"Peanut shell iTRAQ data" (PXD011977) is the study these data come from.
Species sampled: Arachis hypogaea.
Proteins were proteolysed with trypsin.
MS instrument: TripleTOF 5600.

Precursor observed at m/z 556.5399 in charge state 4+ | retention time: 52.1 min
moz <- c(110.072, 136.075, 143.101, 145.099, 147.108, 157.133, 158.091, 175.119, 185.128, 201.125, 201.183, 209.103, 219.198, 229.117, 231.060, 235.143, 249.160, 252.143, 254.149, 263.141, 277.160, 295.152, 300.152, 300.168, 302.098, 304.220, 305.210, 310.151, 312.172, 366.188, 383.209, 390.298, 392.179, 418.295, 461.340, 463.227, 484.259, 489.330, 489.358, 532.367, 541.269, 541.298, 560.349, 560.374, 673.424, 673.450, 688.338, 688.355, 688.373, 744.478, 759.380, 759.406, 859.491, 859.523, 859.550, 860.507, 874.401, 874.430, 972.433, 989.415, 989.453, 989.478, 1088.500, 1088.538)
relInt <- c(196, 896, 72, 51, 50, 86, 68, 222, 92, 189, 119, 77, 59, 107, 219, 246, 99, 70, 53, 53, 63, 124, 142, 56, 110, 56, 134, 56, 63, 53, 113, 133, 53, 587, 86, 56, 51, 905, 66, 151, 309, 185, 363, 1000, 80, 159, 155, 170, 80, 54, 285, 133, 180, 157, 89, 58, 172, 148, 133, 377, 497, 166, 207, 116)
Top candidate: [+304.2054]-LAALADLYVN[+0.9840]DAFGTAHR
Probability: 98%
Formula: C93[13C]7H155N26[15N]O30; Monoisotopic mass: 2222.1638 Da; Bonds covered: 16 of 17; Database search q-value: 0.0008; Observed mass: 2222.130 Da; Stretches of unproven order: L7-Y8
Peak assignments: 175.119 (y1 +R) | 312.172 (y2 +H) | 383.209 (y3 +A) | 484.259 (y4 +T) | 541.298 (y5 +G) | 688.355 (y6 +F) | 759.380 (y7 +A) | 874.430 (y8 +D) | 989.453 (y9 +N[+0.9840]) | 1088.500 (y10 +V) | 418.295 (b1 +[+304.2054]-L) | 489.330 (b2 +A) | 560.374 (b3 +A) | 673.450 (b4 +L) | 744.478 (b5 +A) | 859.523 (b6 +D) | 158.091 (y1-NH3) | 295.152 (y2-NH3) | 366.188 (y3-NH3) | 972.433 (y9-NH3) | 390.298 (a1) | 461.340 (a2) | 532.367 (a3) | 157.133 (internal-AL-CO) | 185.128 (internal-AL) | 201.125 (internal-DL-CO) | 209.103 (internal-AH) | 229.117 (internal-DL) | 231.060 (internal-N[+0.9840]D) | 235.143 (internal-YV-CO) | 263.141 (internal-YV) | 300.152 (internal-LAD) | 302.098 (internal-N[+0.9840]DA) | 310.151 (internal-TAH) | 392.179 (internal-DLY) | 110.072 (imm. H) | 136.075 (imm. Y) | 305.210 (intact tag)